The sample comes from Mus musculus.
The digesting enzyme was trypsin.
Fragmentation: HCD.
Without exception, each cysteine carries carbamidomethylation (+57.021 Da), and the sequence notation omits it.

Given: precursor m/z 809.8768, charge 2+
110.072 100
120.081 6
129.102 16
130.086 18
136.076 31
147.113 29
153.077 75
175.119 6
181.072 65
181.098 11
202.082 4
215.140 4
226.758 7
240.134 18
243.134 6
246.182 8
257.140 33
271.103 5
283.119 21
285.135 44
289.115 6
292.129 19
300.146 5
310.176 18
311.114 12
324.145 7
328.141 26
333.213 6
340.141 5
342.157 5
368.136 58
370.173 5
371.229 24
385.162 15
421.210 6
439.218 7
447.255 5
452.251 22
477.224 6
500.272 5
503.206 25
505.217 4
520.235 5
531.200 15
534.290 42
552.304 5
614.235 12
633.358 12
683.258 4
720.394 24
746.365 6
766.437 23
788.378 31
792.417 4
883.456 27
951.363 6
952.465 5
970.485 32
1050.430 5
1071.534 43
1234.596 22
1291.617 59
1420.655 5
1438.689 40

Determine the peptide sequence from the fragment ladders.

The precursor sits at m/z 809.8768 with charge 2+, so the neutral mass is 1617.739 Da.

y ions: C-terminus first, starting mass water plus a proton (19.018):
y1 147.113: +128.095 = K
y2 246.182: +99.069 = V
y3 333.213: +87.031 = S
y4 447.255: +114.042 = N
y5 534.290: +87.035 = S
y6 633.358: +99.068 = V
y7 720.394: +87.036 = S
y8 883.456: +163.062 = Y
y9 970.485: +87.029 = S
y10 1071.534: +101.049 = T
y11 1234.596: +163.062 = Y
y12 1291.617: +57.021 = G
y13 1438.689: +147.072 = F
Going from the last y ion to the whole peptide (MH+): 180.06 = H with the terminal +43.01

With a proton (1.007) as the starting point, the b ladder from the N-terminus reads:
b1 181.072: +180.065 = H with the terminal +43.01
b2 328.141: +147.069 = F
b3 385.162: +57.021 = G

It matches (+43.01)-HFGYTSYSVSNSVK, which is 1617.742 Da by calculation.

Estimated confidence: probable, 90%
Annotated peaks:
110.072  imm. H
153.077  a1
181.072  b1
1291.617  y12
1071.534  y10
534.290  y5
1438.689  y13
970.485  y9
136.076  imm. Y
147.113  y1
883.456  y8
328.141  b2
720.394  y7
1234.596  y11
130.086  y1-NH3
129.102  y1-H2O
385.162  b3
633.358  y6
246.182  y2
120.081  imm. F
333.213  y3
289.115  internal SNS
271.103  internal SNS-H2O
300.146  a2
447.255  y4
202.082  internal SN